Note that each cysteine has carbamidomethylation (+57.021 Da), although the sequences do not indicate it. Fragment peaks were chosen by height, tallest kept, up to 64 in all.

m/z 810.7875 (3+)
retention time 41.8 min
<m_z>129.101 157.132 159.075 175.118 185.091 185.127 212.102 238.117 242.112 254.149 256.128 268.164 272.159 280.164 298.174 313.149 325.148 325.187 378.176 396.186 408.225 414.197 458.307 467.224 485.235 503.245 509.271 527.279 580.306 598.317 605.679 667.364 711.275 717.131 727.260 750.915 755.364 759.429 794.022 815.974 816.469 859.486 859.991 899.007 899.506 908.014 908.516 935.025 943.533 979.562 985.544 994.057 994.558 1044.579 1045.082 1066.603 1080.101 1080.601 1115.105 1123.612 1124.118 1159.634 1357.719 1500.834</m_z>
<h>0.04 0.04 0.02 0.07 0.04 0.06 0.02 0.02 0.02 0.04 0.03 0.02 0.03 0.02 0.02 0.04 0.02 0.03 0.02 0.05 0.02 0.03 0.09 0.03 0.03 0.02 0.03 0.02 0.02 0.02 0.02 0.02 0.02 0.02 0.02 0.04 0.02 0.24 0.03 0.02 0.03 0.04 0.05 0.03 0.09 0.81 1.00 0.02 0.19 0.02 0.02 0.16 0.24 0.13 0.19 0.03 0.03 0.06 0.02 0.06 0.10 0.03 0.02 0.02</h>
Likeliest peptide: IASATTAPSIPSHLSPGLRDVALR
ID confidence: 90%
Mods: none; Elemental formula: C106H180N32O33; Matched intensity: 88%; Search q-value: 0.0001; From protein: Mitogen-activated protein kinase kinase kinase 1 (Map3k1, F8VQ72); Location: 1445-1468; Precursor neutral mass: 2429.341 Da
Fragment matches:
- 175.12: y1
- 458.31: y4
- 759.43: y14²⁺
- 815.97: y15²⁺
- 859.49: y16²⁺
- 908.01: y17²⁺
- 943.53: y18²⁺
- 994.06: y19²⁺
- 1044.58: y20²⁺
- 1080.10: y21²⁺
- 1123.61: y22²⁺
- 185.13: b2
- 272.16: b3
- 979.56: y9-NH3
- 1066.60: y10-NH3
- 1500.83: y14-NH3
- 750.92: y14-NH3²⁺
- 899.01: y17-H2O²⁺
- 899.51: y17-NH3²⁺
- 935.03: y18-NH3²⁺
- 985.54: y19-NH3²⁺
- 1115.11: y22-NH3²⁺
- 254.15: b3-H2O
- 325.19: b4-H2O
- 527.28: b6-H2O
- 598.32: b7-H2O
- 157.13: a2
- 159.08: AS internal
- 185.09: PS internal
- 238.12: APS-H2O internal
- 242.11: SPG internal
- 256.13: APS internal
- 268.16: PGL internal
- 280.16: PSI-H2O internal
- 298.17: PSI internal
- 816.47: y15²⁺+i
- 859.99: y16²⁺+i
- 908.52: y17²⁺+i
- 994.56: y19²⁺+i
- 1045.08: y20²⁺+i
- 1080.60: y21²⁺+i
- 1124.12: y22²⁺+i

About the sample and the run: Sample source (organism): Mus musculus. Protein cleavage by trypsin. Instrument used: Orbitrap Eclipse. Fragmentation used: HCD.